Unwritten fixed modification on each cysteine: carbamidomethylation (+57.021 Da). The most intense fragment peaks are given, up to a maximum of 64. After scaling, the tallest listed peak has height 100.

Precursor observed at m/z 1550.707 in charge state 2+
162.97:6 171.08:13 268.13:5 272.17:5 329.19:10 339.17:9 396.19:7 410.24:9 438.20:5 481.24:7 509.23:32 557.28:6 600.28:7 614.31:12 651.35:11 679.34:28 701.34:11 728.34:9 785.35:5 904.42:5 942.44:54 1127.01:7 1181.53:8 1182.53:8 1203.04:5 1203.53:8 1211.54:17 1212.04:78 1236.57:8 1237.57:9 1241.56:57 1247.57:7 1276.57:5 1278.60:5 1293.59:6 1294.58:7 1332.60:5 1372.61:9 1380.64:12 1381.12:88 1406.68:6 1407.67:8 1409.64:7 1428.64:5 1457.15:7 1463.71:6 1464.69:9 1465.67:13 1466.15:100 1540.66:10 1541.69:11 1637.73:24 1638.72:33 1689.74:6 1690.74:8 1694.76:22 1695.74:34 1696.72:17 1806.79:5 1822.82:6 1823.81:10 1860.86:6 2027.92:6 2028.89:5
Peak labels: 272.17 y2 +PR, 329.19 y3 +G, 557.28 y5 +PM, 614.31 y6 +G, 701.34 y7 +S, 942.44 y10 +P(ox)GA, 1241.56 y13 +P(ox)GE, 1540.66 y16 +P(ox)GE, 1637.73 y17 +P, 1694.76 y18 +G, 1822.82 y19 +Q, 1211.54 y25²⁺, 1380.64 y29²⁺, 1465.67 y31²⁺ +P(ox)G, 679.34 b8, 1278.60 b14, 1406.68 b15 +Q, 1463.71 b16 +G, 1409.64 y15-H2O, 1203.04 y25-NH3²⁺, 1457.15 y31-NH3²⁺, 651.35 a8, 1541.69 prec-H2O²⁺, 268.13 int(P(ox)GP), 339.17 int(PP(ox)GA), 396.19 int(P(ox)GPQ), 438.20 int(P(ox)GPP(ox)G), 509.23 int(P(ox)GPP(ox)GA), 600.28 int(P(ox)GPQGF), 1203.53 y25-NH3²⁺ 13C, 1407.67 b15 13C, 1638.72 y17 13C, 1823.81 y19 13C
Top hit: GLP(ox)GPP(ox)GAP(ox)GPQGFQGPP(ox)GEP(ox)GEP(ox)GASGPMGPR
Estimated confidence: very weak
Measured neutral mass: 3099.399 Da

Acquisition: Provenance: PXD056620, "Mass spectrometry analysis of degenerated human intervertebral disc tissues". Sample species: Homo sapiens. Proteins were cut into peptides with trypsin. Peptides were fragmented with HCD and the spectra were recorded on Q Exactive HF.